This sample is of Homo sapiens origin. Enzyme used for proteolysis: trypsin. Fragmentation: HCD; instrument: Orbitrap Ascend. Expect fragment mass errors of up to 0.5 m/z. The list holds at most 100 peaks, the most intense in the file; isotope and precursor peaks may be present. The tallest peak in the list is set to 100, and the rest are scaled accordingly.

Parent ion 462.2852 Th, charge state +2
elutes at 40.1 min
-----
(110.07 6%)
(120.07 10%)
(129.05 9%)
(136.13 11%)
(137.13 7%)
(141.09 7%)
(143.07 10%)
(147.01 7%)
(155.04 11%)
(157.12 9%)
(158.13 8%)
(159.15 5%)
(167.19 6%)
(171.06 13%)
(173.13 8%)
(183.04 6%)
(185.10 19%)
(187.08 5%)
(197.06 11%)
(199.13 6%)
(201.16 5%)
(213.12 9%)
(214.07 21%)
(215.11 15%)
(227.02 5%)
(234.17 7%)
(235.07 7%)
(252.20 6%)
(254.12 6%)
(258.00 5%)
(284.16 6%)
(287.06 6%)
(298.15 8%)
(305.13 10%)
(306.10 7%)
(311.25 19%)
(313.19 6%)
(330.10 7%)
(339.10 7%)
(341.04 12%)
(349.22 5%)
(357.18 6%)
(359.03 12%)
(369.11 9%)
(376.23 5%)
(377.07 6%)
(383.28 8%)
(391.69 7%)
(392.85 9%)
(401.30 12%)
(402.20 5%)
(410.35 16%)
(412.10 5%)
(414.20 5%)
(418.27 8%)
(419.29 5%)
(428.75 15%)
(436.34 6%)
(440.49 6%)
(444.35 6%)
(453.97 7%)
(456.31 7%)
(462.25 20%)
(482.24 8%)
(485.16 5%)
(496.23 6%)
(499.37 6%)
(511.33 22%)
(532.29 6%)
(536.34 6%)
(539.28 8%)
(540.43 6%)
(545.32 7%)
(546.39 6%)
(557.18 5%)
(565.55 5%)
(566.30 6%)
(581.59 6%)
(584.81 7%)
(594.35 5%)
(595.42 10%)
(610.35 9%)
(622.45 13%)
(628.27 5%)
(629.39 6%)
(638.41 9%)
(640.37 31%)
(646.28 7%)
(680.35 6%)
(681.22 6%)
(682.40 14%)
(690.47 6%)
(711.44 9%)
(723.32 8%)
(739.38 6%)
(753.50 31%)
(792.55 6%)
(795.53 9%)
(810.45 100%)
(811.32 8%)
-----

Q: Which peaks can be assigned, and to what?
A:
143.07 a2
155.04 y1
171.06 b2
254.12 y2
284.16 b3
311.25 y3
410.35 y4
496.23 b5-H2O
511.33 y5
595.42 b6-H2O
640.37 y6
753.50 y7
792.55 y8-H2O
810.45 y8
811.32 y8+i

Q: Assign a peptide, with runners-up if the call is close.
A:
  IGLETVGVK(+8.01)	0.99

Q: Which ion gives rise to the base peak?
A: At m/z 810.45: y8, corresponding to the last 8 residues (GLETVGVK), charge 1+.

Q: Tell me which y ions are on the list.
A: y1, y2, y3, y4, y5, y6, y7 and y8.

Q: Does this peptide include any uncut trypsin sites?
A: Count: 0.

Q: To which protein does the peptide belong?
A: Thioredoxin reductase 1, cytoplasmic (TXNRD1, Q16881), residues 450 to 458.